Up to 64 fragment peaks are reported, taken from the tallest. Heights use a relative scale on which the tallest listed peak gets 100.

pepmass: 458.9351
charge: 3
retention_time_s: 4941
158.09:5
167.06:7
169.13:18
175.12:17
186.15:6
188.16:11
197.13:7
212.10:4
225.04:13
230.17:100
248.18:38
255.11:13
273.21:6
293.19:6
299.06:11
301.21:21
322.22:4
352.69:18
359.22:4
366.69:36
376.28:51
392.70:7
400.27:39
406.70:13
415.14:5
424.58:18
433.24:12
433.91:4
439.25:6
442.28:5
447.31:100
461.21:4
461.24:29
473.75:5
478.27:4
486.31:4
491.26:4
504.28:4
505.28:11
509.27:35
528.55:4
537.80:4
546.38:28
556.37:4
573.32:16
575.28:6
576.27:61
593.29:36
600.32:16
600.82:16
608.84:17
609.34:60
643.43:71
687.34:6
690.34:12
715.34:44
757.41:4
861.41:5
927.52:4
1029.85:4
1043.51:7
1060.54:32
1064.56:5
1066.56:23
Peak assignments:
mz,ion
376.28,y1
447.31,y2
546.38,y3
643.43,y4
322.22,y4 2+
400.27,y5 2+
537.80,y7 2+
301.21,b1
461.24,b2
576.27,b3
366.69,b4 2+
715.34,b4-NH3
406.70,b5-NH3 2+
491.26,b7-H2O 2+
273.21,a1
433.24,a2
169.13,PV-CO internal
197.13,PV internal
230.17,intact tag
Hits:
1. [TMT6plex]-AC[Carbamidomethyl]DRPVAK[TMT6plex] (confidence 0.99)
Modified residues: a TMT 6/10/11-plex tag on the N-terminus, carbamidomethylation on C2 and a TMT 6/10/11-plex tag on K8
Theoretical neutral mass: 1373.7855 Da
Share of listed intensity explained: 55%
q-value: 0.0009
Source protein: Active regulator of SIRT1 (RPS19BP1, Q86WX3)
Protein's organism: Homo sapiens

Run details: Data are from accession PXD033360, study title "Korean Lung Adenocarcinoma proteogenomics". Organism: Homo sapiens. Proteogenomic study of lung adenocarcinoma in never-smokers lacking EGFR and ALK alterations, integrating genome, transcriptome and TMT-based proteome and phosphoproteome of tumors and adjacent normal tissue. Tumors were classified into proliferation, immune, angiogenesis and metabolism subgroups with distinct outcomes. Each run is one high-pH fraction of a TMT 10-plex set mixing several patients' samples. Sample conditions: material: lung tissue; clinical group: never-smoker lung adenocarcinoma without EGFR or ALK alteration; extract: tryptic peptides, high-pH reversed-phase fraction, global proteome; fraction: 17. Digestion of the proteins employed trypsin. Fragmentation was carried out by HCD, with Q Exactive as the instrument.